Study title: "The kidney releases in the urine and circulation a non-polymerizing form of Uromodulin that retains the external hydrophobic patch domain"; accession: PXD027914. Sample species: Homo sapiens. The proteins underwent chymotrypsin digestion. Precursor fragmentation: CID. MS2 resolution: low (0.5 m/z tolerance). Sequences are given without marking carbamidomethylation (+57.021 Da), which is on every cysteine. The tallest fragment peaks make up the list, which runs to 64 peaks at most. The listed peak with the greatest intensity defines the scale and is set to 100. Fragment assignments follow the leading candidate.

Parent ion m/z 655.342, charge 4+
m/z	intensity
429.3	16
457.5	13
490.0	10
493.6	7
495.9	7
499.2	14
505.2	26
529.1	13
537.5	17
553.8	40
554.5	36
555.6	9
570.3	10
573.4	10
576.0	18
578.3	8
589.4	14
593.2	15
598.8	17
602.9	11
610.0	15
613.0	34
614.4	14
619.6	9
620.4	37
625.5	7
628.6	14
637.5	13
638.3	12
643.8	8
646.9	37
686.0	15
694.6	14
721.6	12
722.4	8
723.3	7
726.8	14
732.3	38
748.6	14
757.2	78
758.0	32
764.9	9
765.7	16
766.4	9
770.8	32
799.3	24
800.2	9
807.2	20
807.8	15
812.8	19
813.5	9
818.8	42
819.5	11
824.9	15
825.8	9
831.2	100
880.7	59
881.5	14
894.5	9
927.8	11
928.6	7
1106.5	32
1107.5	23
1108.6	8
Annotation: 637.5 is y6, 894.5 is y8 +EK, 1106.5 is y10 +PD, 553.8 is y10^2+, 589.4 is y11^2+ +A, 831.2 is y25^3+, 493.6 is b10^2+, 529.1 is b11^2+ +A, 628.6 is b13^2+ +KA, 686.0 is b14^2+ +D, 721.6 is b15^2+ +A, 757.2 is b16^2+ +A, 927.8 is b19^2+ +PDE, 732.3 is b22^3+ +KVL, 770.8 is b23^3+ +D, 818.8 is b25^3+ +SG, 505.2 is b16^3+ or y9^2+, 1107.5 is y10 iso1
Leading candidate: KAAGSRDVSLAKADAAPDEKVLDSGF [secure]
Theoretical neutral mass: 2617.3348 Da
Share of listed intensity explained: 42%
Observed mass: 2617.339 Da
Specificity: one end was not made by the enzyme
Residues the ladder does not order: A2-L10, K12-A13, P17-D18, V21-L22, S24-G25